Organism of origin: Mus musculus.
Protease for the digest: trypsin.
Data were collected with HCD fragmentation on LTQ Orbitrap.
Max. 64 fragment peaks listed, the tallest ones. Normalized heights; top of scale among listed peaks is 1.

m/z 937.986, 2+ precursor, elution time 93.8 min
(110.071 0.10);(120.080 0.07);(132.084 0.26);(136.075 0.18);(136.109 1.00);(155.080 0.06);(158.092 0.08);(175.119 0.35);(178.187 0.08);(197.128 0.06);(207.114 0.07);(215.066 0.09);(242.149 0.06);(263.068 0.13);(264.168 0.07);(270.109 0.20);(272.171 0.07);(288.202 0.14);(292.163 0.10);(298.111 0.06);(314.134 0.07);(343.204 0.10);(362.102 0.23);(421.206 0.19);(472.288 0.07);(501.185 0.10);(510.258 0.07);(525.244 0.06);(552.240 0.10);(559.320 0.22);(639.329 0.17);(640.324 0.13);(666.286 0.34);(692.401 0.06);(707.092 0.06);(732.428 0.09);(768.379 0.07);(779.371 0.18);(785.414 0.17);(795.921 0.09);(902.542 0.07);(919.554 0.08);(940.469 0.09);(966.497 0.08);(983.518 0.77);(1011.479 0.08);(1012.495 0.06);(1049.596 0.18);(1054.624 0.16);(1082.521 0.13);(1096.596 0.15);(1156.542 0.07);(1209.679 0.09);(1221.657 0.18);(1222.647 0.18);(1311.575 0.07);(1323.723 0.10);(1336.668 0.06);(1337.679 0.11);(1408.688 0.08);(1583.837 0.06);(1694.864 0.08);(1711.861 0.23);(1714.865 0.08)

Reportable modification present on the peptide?
Yep: a deuterated dimethyl label on the N-terminus.

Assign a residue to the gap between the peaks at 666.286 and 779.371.
The two peaks differ by 113.085; this matches leucine or isoleucine (L/I), residue mass 113.084.

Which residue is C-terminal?
R = arginine.

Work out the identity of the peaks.
136.109 a1, 158.092 y1-NH3, 175.119 y1, 197.128 internal PV, 264.168 a2, 292.163 b2, 314.134 internal PES, 421.206 b3, 472.288 y4, 510.258 internal PESPV, 552.240 b4, 559.320 y5, 666.286 b5, 768.379 y7-NH3, 779.371 b6, 785.414 y7, 966.497 y9-NH3, 983.518 y9, 1096.596 y10, 1209.679 y11, 1323.723 y12, 1694.864 y15-NH3, 1711.861 y15

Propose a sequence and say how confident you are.
1) (+32.06)-MQEMNLLPTPESPVTR	90%